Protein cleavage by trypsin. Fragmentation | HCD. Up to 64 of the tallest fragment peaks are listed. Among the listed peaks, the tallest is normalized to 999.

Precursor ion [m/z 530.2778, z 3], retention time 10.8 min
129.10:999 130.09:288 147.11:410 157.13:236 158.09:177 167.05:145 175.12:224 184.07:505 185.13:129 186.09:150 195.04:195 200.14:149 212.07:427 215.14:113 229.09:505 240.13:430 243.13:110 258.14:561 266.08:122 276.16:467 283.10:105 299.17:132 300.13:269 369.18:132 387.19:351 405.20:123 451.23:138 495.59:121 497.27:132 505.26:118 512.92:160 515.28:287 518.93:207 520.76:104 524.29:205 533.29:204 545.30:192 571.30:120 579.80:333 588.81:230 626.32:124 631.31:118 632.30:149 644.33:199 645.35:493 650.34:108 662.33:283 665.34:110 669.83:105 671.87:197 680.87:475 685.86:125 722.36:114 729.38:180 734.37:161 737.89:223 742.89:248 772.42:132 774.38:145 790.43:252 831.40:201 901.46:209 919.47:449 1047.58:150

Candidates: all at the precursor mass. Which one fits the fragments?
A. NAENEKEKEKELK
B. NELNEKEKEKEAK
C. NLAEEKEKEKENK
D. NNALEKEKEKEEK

The peptide is NNALEKEKEKEEK (D).

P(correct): 99%
Peak assignments:
- y1-H2O, 129.10
- y1-NH3, 130.09
- y1, 147.11
- int. AL-CO, 157.13
- int. NA-CO, 158.09
- int. AL, 185.13
- int. NA, 186.09
- b2-NH3, 212.07
- int. LE-CO, 215.14
- b2, 229.09
- int. LE, 243.13
- y2-H2O, 258.14
- y2, 276.16
- b3-NH3, 283.10
- int. NAL, 299.17
- b3, 300.13
- y3-H2O, 387.19
- y3, 405.20
- y7-H2O^2+, 451.23
- y4-H2O, 515.28
- y8^2+, 524.29
- y4, 533.29
- y9-H2O^2+, 579.80
- y9^2+, 588.81
- y5-H2O, 644.33
- y10^2+, 645.35
- y5, 662.33
- y11-H2O^2+, 671.87
- y11^2+, 680.87
- y12-NH3^2+, 729.38
- y12^2+, 737.89
- y6-H2O, 772.42
- y6, 790.43
- y7-H2O, 901.46
- y7, 919.47
- y8, 1047.58